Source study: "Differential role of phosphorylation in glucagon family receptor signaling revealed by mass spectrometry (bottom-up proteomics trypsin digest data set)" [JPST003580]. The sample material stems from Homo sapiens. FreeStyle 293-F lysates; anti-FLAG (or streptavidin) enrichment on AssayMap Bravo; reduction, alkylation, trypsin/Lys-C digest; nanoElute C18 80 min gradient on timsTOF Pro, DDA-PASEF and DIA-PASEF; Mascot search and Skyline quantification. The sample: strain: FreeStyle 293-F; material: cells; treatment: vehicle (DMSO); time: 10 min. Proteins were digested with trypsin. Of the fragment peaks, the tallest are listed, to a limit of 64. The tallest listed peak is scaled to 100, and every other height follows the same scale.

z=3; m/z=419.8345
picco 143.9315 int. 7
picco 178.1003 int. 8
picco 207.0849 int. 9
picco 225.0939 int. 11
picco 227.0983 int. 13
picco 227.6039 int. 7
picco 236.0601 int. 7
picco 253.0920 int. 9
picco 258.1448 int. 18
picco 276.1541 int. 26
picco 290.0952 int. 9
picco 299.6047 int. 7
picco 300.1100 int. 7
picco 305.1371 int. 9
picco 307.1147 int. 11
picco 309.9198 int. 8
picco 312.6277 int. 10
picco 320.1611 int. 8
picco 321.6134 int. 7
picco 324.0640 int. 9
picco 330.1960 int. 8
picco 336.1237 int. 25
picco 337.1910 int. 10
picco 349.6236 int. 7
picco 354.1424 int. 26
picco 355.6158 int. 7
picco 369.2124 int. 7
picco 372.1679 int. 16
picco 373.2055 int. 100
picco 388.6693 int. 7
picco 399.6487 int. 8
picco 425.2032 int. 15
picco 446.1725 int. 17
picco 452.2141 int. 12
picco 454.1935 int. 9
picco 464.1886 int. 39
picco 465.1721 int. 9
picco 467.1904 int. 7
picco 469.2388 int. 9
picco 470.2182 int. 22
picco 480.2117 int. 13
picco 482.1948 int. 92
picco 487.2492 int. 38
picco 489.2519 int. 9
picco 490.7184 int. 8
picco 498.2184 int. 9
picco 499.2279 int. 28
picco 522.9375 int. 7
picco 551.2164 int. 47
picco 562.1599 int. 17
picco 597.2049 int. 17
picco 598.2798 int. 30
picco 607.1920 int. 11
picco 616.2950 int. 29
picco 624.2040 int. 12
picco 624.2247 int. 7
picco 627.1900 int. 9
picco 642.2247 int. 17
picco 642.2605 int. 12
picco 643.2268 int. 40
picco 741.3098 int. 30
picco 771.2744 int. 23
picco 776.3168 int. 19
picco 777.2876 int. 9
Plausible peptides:
1) DHTQC[+57.0215]ENPEK [90%]
Molecular formula: C49H76N16O21S
Intensity explained: 52%
Cleavages seen: 7 of 9
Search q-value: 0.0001
Protein match: Gastric inhibitory polypeptide receptor (GIPR, P48546)
Residues: 114-123
Protein's organism: Homo sapiens
Measured neutral mass: 1256.482 Da
Order taken from the database: D1-H2, E9-K10
What each peak is: 178.10: y3-H2O++ | 225.09: a2 | 253.09: b2 | 258.14: y2-H2O | 276.15: y2 | 321.61: b5++ | 336.12: b3-H2O | 354.14: b3 | 373.21: y3 | 388.67: y6++ | 464.19: b4-H2O | 465.17: b4-NH3 | 469.24: y4-H2O | 470.22: y4-NH3 | 482.19: b4 | 487.25: y4 | 598.28: y5-H2O | 616.30: y5 | 624.22: b5-H2O | 642.22: b5 | 771.27: b6 | 776.32: y6